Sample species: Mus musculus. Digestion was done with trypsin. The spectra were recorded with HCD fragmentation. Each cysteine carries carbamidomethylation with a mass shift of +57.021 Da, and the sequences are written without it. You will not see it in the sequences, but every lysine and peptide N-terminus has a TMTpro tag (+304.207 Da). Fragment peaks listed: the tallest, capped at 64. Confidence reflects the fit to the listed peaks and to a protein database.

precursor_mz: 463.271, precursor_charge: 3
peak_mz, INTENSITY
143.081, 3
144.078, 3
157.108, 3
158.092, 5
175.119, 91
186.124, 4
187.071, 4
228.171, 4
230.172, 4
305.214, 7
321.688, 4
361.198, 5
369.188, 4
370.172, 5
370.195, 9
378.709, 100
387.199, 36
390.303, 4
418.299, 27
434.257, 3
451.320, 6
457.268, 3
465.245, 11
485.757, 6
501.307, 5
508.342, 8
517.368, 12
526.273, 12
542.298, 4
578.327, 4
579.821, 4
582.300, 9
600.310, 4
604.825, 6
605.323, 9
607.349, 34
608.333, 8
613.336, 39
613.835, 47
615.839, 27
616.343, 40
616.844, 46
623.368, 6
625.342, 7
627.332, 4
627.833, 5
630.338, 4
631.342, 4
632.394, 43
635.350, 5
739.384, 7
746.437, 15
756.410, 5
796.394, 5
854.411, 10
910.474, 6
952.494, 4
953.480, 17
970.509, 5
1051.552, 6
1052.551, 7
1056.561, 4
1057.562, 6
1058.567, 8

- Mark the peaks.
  {"157.108": "y1-H2O", "158.092": "y1-NH3", "175.119": "y1", "305.214": "whole tag", "321.688": "y5^2", "369.188": "y3-H2O", "370.172": "y3-NH3", "370.195": "y6-NH3^2", "378.709": "y6^2", "387.199": "y3", "390.303": "a1", "418.299": "b1", "457.268": "precursor-H2O^3", "485.757": "y8^2", "501.307": "b6^2", "517.368": "b2", "526.273": "y4-NH3", "607.349": "b8^2", "625.342": "y5-NH3", "632.394": "b3", "739.384": "y6-NH3", "746.437": "b4", "756.410": "y6", "854.411": "y7-NH3", "952.494": "y8-H2O", "953.480": "y8-NH3", "970.509": "y8"}

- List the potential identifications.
  * IVDNVRPDR 99%

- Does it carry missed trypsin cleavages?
  The peptide contains none.

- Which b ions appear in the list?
  b1, b2, b3, b4, b6 and b8.